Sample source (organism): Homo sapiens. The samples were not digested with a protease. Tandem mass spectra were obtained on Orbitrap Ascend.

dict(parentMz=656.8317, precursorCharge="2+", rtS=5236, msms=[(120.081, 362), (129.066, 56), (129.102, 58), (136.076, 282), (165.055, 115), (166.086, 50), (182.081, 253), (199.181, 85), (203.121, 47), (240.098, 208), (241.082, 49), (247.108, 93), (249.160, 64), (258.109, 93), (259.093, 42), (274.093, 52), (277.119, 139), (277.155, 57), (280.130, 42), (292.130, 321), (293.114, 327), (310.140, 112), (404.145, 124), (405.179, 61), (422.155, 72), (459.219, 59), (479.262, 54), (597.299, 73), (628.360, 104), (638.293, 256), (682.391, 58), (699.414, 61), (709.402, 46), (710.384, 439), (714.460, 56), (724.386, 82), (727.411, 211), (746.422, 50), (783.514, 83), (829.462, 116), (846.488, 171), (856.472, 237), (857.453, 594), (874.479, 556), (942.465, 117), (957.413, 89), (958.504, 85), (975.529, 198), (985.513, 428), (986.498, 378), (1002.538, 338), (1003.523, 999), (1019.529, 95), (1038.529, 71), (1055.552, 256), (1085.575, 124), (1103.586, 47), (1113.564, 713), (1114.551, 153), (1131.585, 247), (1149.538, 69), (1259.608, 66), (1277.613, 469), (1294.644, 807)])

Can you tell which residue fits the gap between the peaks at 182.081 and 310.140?
Observed difference: 128.059. Matching residue: glutamine (Q). Residue mass: 128.059.

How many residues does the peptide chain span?
10 amino acid residues.

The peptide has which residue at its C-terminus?
That is tyrosine (Y).

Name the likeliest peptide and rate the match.
QEIRSLFEQY
Estimated confidence: secure

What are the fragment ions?
182.081 [y1+], 310.140 [y2+], 942.465 [y7+], 1055.552 [y8+], 258.109 [b2+], 727.411 [b6+], 874.479 [b7+], 1003.523 [b8+], 1131.585 [b9+], 292.130 [y2-H2O+], 293.114 [y2-NH3+], 422.155 [y3-NH3+], 1038.529 [y8-NH3+], 240.098 [b2-H2O+], 241.082 [b2-NH3+], 597.299 [b5-NH3+], 709.402 [b6-H2O+], 710.384 [b6-NH3+], 856.472 [b7-H2O+], 857.453 [b7-NH3+], 985.513 [b8-H2O+], 986.498 [b8-NH3+], 1113.564 [b9-H2O+], 1114.551 [b9-NH3+], 699.414 [a6+], 846.488 [a7+], 975.529 [a8+], 1103.586 [a9+], 277.119 [int(FE)], 405.179 [int(FEQ)], 120.081 [imm. F], 136.076 [imm. Y]

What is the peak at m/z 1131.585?
For m/z 1131.585, the assignment is b9+: the first 9 residues (QEIRSLFEQ), charge 1+.

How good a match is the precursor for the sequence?
That is an error of +2.2 ppm, since the calculated m/z is 656.8302.